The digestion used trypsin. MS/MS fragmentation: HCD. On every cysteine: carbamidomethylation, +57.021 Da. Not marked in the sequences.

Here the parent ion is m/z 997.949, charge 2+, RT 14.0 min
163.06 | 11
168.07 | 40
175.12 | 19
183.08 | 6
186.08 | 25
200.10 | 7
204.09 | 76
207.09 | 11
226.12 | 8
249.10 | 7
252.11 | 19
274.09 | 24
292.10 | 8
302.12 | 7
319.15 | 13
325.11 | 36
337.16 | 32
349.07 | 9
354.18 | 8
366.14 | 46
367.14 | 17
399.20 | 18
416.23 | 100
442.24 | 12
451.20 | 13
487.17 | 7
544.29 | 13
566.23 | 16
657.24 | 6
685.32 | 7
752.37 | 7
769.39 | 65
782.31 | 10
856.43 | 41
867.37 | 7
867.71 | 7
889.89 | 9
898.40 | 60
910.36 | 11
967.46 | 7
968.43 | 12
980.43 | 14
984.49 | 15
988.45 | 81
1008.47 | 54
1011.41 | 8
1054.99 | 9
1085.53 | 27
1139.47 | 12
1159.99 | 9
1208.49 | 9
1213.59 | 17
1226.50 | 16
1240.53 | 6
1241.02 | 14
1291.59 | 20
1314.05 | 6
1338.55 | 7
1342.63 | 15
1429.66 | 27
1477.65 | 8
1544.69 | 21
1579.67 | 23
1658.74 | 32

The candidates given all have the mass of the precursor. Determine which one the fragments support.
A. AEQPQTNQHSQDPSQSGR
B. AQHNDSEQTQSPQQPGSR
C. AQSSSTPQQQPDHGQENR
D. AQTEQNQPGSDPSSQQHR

Best fit: B
How many b and y ions does each candidate match? 1 for A, 24 for B, 3 for C and 3 for D.

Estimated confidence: firm, 99%
Identified fragments: 175.12 (y1); 183.08 (b2-NH3); 200.10 (b2); 226.12 (internal PQ); 252.11 (internal HN); 319.15 (b3-H2O); 337.16 (b3); 354.18 (internal PQQ); 367.14 (internal HND); 399.20 (y4-NH3); 416.23 (y4); 451.20 (b4); 544.29 (y5); 566.23 (b5); 752.37 (y7-NH3); 769.39 (y7); 782.31 (b7); 856.43 (y8); 867.37 (b16^2+); 889.89 (y16-NH3^2+); 898.40 (y16^2+); 910.36 (b8); 967.46 (y9-NH3); 984.49 (y9); 1011.41 (b9); 1085.53 (y10); 1139.47 (b10); 1208.49 (b11-H2O); 1213.59 (y11); 1226.50 (b11); 1342.63 (y12); 1429.66 (y13); 1544.69 (y14); 1579.67 (b14); 1658.74 (y15)